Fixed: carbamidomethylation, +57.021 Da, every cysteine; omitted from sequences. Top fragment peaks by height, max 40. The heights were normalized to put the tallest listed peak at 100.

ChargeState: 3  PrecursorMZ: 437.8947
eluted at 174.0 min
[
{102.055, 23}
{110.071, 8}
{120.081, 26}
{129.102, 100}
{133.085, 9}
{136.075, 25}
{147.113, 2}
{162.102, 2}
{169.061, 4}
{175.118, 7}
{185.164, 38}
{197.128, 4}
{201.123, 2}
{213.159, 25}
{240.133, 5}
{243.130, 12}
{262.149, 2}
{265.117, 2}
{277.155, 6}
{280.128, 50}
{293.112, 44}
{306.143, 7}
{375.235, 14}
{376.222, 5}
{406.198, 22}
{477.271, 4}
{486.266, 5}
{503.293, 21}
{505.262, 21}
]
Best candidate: TGFFQDIQLSR, 0.99
PTMs: none
Theoretical neutral mass: 1310.6619 Da
Precursor mass error: +0.3 ppm
Bond coverage: 5 of 10
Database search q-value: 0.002
Marked peaks:
175.118: y1
262.149: y2
375.235: y3
503.293: y4
306.143: b3
486.266: y4-NH3
120.081: F immonium

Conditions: Derived from Pseudomonas putida KT2440. Conditions of this sample: strain: PaW85 (KT2440 isogenic); material: whole cells; genotype: rluA deletion; medium: M9 glucose + casamino acids; time: mid-log phase. enzyme=trypsin. The peptides were measured on LTQ Orbitrap XL.